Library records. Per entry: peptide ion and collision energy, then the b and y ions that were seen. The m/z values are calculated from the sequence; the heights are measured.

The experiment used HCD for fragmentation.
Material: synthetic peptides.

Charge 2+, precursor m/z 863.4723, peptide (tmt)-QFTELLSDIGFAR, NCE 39
1551.83(2) <b12>
1368.72(7) <y12>
1333.72(2) <b10>
1276.70(1) <b9>
1221.65(5) <y11>
1163.61(15) <b8>
1120.60(4) <y10>
1048.59(2) <b7>
991.56(7) <y9>
961.56(7) <b6>
878.47(5) <y8>
848.47(20) <b5>
765.39(5) <y7>
735.39(25) <b4>
678.36(3) <y6>
606.34(10) <b3>
563.33(100) <y5>
505.30(19) <b2>
450.25(9) <y4>
393.22(3) <y3>
358.23(63) <b1>
246.16(5) <y2>
175.12(35) <y1>

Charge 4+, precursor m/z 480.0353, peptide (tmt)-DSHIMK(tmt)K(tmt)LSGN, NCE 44
747.46(2) <y5>
682.37(3) <b4>
674.92(2) <y8^2>
618.38(8) <y7^2>
585.84(4) <b6^2>
569.29(43) <b3>
552.86(3) <y6^2>
509.98(4) <b7^3>
432.23(51) <b2>
390.90(2) <b6^3>
374.23(1) <y5^2>
345.20(100) <b1>
341.69(5) <b4^2>
285.15(20) <b3^2>
190.08(3) <y2>
133.06(14) <y1>

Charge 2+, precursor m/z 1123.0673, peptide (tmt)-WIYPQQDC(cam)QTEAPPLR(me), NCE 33
1829.89(10) <y15>
1749.81(7) <b12>
1716.80(21) <y14>
1678.77(5) <b11>
1553.74(63) <y13>
1456.68(3) <y12>
1448.68(3) <b9>
1328.63(5) <y11>
1200.57(7) <y10>
1160.59(15) <b7>
1085.54(28) <y9>
1045.57(6) <b6>
925.51(2) <y8>
917.51(7) <b5>
858.90(6) <y14^2>
797.45(4) <y7>
777.37(7) <y13^2>
696.40(4) <y6>
692.40(100) <b3>
567.36(27) <y5>
529.33(95) <b2>
496.32(34) <y4>
416.25(79) <b1>
399.27(4) <y3>
189.13(16) <y1>

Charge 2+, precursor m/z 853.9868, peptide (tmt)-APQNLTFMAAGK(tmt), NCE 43
1406.77(5) <y11>
1309.71(1) <y10>
1274.68(2) <b10>
1203.64(4) <b9>
1181.66(4) <y9>
1132.60(6) <b8>
1067.61(5) <y8>
1001.56(7) <b7>
954.53(18) <y7>
854.49(22) <b6>
853.48(20) <y6>
753.45(13) <b5>
706.41(28) <y5>
655.36(1) <y10^2>
640.36(32) <b4>
575.37(38) <y4>
526.32(18) <b3>
504.33(41) <y3>
433.30(55) <y2>
398.26(9) <b2>
376.28(38) <y1>
301.21(100) <b1>

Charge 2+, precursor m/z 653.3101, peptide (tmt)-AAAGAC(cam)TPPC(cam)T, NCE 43
832.42(11) <b7>
731.37(45) <b6>
571.34(83) <b5>
500.30(100) <b4>
474.20(82) <y4>
443.28(46) <b3>
377.15(67) <y3>
372.24(51) <b2>
301.21(39) <b1>
280.10(38) <y2>
120.07(1) <y1>

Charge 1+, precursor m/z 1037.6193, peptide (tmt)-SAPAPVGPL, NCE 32
906.52(2) <b8>
809.47(32) <b7>
752.45(42) <b6>
721.42(8) <y8>
653.38(8) <b5>
650.39(23) <y7>
556.33(100) <b4>
553.33(4) <y6>
485.29(15) <b3>
482.30(55) <y5>
388.24(64) <b2>
385.24(2) <y4>
317.20(16) <b1>
286.18(20) <y3>
229.15(8) <y2>

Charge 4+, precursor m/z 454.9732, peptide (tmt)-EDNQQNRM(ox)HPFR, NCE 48
958.44(5) <b6>
844.40(3) <b5>
716.34(7) <b4>
588.28(24) <b3>
557.78(9) <b7^2>
556.30(13) <y4>
548.26(1) <b11^3>
474.24(94) <b2>
419.24(100) <y3>
359.21(50) <b1>
322.19(76) <y2>
287.15(4) <y6^3>
278.65(5) <y4^2>
235.12(4) <y5^3>
210.12(28) <y3^2>
175.12(80) <y1>

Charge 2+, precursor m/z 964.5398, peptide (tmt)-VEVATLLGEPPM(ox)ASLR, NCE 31
1599.84(7) <y15>
1470.80(6) <y14>
1371.73(12) <y13>
1300.69(10) <y12>
1238.72(3) <b10>
1199.65(9) <y11>
1141.67(100) <b9>
1086.56(18) <y10>
1012.62(22) <b8>
973.48(31) <y9>
955.60(61) <b7>
916.46(4) <y8>
842.52(47) <b6>
787.41(68) <y7>
729.43(35) <b5>
690.36(2) <y6>
628.39(32) <b4>
557.35(36) <b3>
458.28(45) <b2>
446.27(5) <y4>
375.24(3) <y3>
329.24(24) <b1>
288.20(2) <y2>
175.12(11) <y1>

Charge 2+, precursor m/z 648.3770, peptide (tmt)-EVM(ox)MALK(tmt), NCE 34
937.54(5) <y6>
920.48(11) <b6>
838.47(11) <y5>
807.39(11) <b5>
736.36(5) <b4>
691.44(32) <y4>
605.32(16) <b3>
560.40(42) <y3>
489.36(32) <y2>
458.28(63) <b2>
376.28(74) <y1>
359.21(100) <b1>

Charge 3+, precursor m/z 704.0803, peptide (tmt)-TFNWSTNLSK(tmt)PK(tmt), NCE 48
1280.65(2) <b9>
1193.62(2) <b8>
1144.75(1) <y6>
1080.53(7) <b7>
1030.70(1) <y5>
966.49(3) <b6>
917.62(4) <y4>
865.44(7) <b5>
830.59(2) <y3>
778.41(11) <b4>
592.33(45) <b3>
515.85(1) <y5^2>
478.29(25) <b2>
473.33(100) <y2>
459.31(3) <y4^2>
415.80(2) <y3^2>
376.28(32) <y1>
331.22(52) <b1>